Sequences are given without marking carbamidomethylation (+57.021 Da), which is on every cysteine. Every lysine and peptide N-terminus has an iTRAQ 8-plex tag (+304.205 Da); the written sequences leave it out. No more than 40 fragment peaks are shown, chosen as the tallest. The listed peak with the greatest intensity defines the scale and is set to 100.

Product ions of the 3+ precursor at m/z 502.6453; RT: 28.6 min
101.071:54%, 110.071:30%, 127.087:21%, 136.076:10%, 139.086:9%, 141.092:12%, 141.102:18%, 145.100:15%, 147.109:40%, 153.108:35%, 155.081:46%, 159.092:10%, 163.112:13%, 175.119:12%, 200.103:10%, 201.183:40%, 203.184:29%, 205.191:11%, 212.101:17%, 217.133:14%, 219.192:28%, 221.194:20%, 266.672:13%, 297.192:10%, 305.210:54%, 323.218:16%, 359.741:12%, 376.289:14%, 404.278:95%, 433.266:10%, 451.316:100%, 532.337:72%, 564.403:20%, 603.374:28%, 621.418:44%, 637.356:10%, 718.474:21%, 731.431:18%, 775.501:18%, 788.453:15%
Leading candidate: VQAQGPGLK, 99%
Elemental formula: C53[13C]14H116N18[15N]2O18
Calculated monoisotopic mass: 1504.9187 Da
Error: -3.1 ppm
Bond coverage: 8 of 8
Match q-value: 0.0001
Protein: Filamin B (FLNB, A0A452ETD8)
Position in protein: 1331-1339
Taxon: Capra hircus
Neutral mass: 1504.914 Da
Stretches of unproven order: none
Ions assigned:
m/z 451.316: y1+
m/z 564.403: y2+
m/z 621.418: y3+
m/z 718.474: y4+
m/z 359.741: y4++
m/z 775.501: y5+
m/z 404.278: b1+
m/z 532.337: b2+
m/z 603.374: b3+
m/z 731.431: b4+
m/z 788.453: b5+
m/z 127.087: GP-CO internal
m/z 155.081: GP internal
m/z 200.103: QA internal
m/z 212.101: GPG internal
m/z 101.071: Q immonium
m/z 305.210: whole tag

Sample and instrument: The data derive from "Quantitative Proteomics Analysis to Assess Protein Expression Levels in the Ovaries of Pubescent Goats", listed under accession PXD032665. The sample originates from Capra hircus. Sample conditions: strain: Anhui white goat; material: ovary; itraq mix: prepubertal and pubertal ovaries. Digestion of the proteins employed trypsin. The peptides were measured on Q Exactive HF.